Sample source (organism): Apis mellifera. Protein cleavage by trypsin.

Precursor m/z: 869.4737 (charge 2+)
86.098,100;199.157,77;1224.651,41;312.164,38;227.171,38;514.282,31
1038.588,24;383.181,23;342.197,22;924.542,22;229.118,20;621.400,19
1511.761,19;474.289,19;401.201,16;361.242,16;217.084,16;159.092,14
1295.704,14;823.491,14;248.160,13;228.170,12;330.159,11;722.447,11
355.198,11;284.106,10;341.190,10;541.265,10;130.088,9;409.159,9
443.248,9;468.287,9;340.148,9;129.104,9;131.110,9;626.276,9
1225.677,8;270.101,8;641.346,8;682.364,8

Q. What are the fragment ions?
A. 248.160 (y(2)), 361.242 (y(3)), 621.400 (y(5)), 722.447 (y(6)), 823.491 (y(7)), 924.542 (y(8)), 1038.588 (y(9)), 1224.651 (y(10)), 1295.704 (y(11)), 1511.761 (y(13)), 227.171 (b(2)), 342.197 (b(3)), 443.248 (b(4)), 514.282 (b(5)), 129.104 (y(1)-18), 130.088 (y(1)-17), 682.364 (b(6)-18), 217.084 (internal-DT), 229.118 (internal-LD), 330.159 (internal-LDT), 401.201 (internal-LDTA), 86.098 (imm L/I), 159.092 (imm W), 228.170 (b(2) isotope)

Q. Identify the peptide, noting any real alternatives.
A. LLDTAWNTTTFLLTK [0.99]

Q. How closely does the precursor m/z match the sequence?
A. m/z (calc) = 869.4747; error = -1.2 ppm.

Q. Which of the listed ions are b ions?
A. b2, b3, b4 and b5.

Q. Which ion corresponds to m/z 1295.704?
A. Ion y(11) is the peak at m/z 1295.704: the last 11 residues (AWNTTTFLLTK), charge 1+.

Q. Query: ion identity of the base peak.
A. It is imm L/I at m/z 86.098: the immonium ion of leucine or isoleucine.